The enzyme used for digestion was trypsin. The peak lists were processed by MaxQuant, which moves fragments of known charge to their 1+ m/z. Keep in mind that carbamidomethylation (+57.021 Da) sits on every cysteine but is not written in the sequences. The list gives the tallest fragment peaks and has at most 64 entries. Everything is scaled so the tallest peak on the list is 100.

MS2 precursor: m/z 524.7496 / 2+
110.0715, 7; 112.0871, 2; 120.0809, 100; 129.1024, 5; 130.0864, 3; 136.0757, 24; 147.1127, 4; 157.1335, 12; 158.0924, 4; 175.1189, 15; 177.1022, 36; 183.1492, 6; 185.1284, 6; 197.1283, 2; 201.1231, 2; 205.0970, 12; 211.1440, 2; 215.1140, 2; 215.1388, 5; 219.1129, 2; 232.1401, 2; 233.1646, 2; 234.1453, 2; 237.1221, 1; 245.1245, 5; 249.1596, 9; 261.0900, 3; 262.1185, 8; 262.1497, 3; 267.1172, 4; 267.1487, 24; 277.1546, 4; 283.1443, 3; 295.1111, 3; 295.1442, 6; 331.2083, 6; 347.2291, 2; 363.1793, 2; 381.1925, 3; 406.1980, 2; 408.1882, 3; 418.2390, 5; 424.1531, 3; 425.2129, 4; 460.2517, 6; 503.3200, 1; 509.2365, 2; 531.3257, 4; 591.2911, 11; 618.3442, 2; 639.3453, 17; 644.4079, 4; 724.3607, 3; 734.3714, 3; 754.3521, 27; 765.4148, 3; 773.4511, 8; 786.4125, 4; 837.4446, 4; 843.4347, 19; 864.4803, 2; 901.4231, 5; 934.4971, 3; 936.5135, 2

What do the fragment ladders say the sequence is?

The precursor, m/z 524.7496 with charge state 2+, has neutral mass 1047.485 Da.

Starting from water plus a proton (19.018), the y series reads from the C-terminus:
y1 175.1189: +156.1011 = R
y2 232.1401: +57.0212 = G
y3 331.2083: +99.0682 = V
y4 460.2517: +129.0434 = E
y5 591.2911: +131.0394 = M
y6 754.3521: +163.0610 = Y
y7 901.4231: +147.0710 = F
Remaining mass between the last y ion and MH+: 147.07 = F

The match is FFYMEVGR (calculated mass 1047.485 Da).

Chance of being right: 99%
Marked peaks: 175.12 y1, 232.14 y2, 331.21 y3, 460.25 y4, 591.29 y5, 754.35 y6, 901.42 y7, 295.14 b2, 158.09 y1-NH3, 215.11 y2-NH3, 267.15 a2, 261.09 internal ME, 267.12 internal YM-CO, 295.11 internal YM, 424.15 internal YME, 112.09 imm(R-NH3), 120.08 imm(F), 136.08 imm(Y)